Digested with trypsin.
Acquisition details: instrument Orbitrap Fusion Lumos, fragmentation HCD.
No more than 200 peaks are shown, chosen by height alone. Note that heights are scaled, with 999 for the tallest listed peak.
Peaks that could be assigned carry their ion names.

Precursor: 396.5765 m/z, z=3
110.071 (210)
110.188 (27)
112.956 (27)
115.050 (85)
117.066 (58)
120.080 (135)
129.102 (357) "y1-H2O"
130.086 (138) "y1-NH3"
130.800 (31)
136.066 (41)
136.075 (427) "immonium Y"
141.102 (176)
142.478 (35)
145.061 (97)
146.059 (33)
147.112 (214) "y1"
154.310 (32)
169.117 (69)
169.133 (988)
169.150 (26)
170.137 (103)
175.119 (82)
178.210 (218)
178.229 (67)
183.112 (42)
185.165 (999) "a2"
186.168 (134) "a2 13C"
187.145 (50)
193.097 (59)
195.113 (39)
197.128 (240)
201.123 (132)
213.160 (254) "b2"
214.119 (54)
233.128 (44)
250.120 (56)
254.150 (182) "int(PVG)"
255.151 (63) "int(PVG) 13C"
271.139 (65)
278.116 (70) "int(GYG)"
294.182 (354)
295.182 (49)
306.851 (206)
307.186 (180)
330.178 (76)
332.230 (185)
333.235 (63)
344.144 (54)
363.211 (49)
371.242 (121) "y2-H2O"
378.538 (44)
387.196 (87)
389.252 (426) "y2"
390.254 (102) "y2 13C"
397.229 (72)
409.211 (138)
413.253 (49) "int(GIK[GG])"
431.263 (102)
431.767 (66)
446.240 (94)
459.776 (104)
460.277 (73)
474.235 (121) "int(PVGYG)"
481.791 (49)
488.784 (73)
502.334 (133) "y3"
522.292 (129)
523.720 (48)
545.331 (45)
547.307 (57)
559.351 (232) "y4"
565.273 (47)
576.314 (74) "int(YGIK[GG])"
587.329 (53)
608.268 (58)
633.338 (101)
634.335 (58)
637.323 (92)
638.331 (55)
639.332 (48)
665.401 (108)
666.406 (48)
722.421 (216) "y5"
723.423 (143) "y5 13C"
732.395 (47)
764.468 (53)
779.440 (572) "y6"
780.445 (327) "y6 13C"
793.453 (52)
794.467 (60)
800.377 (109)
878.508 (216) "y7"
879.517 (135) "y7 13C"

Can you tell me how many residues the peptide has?
Residues: 10.

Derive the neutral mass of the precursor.
A neutral mass of 1186.708 Da follows from (m/z − 1.00728) × 3.

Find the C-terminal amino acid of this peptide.
Lysine (K)

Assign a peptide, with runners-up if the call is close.
LVPVGYGIK[GG]K
Confidence: 0.99
Other possibilities: none in contention

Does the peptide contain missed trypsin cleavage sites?
No, none.

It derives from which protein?
Elongation factor 1-beta (EEF1B2, P24534), residues 177 to 186.

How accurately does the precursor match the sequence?
The expected m/z is 396.5764, making the error +0.2 ppm.